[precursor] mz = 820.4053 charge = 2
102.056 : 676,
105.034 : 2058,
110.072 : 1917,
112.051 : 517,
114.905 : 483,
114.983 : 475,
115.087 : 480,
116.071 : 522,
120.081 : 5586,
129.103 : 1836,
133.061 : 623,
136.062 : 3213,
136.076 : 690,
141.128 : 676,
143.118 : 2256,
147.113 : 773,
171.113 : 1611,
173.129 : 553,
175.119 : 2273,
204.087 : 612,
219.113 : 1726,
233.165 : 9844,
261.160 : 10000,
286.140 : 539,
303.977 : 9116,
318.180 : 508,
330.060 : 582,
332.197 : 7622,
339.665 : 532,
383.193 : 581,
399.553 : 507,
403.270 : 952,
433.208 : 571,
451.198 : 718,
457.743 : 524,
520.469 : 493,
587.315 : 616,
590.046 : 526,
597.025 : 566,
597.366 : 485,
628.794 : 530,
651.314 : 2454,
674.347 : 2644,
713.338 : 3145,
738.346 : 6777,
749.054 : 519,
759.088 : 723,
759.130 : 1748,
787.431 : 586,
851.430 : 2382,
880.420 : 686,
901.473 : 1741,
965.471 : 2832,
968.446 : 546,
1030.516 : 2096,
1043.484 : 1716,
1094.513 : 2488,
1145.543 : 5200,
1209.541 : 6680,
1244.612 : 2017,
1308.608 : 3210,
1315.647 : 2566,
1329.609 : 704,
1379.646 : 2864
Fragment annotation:
175.119 y1 +R
451.198 y3 +M[Oxidation]E
651.314 y5 +SI
738.346 y6 +S
851.430 y7 +L
965.471 y8 +N
1094.513 y9 +E
1209.541 y10 +D
1308.608 y11 +V
1379.646 y12 +A
261.160 b2 +IF
332.197 b3 +A
587.315 y5-CH4SO
674.347 y6-CH4SO
787.431 y7-CH4SO
901.473 y8-CH4SO
1030.516 y9-CH4SO
1145.543 y10-CH4SO
1244.612 y11-CH4SO
1315.647 y12-CH4SO
233.165 a2
143.118 int AV-CO
171.113 int AV
219.113 int FA
286.140 int AVD
318.180 int FAV
433.208 int FAVD
102.056 E immonium
120.081 F immonium
Best match: IFAVDENLSSIM[Oxidation]ER, very high
Share of listed intensity explained: 69%

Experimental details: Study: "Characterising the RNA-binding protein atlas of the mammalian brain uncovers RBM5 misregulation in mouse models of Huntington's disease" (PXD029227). This one is from Mus musculus. The sample: material: brain hemisphere dissociated cells; genotype: wild type (R6/2 littermate); treatment: not cross-linked; extract: oligo(dT) pull-down of RNA-bound peptides; method: Q Exactive HF, C18 nanoLC, DDA. Enzyme: trypsin. Frag. method: HCD.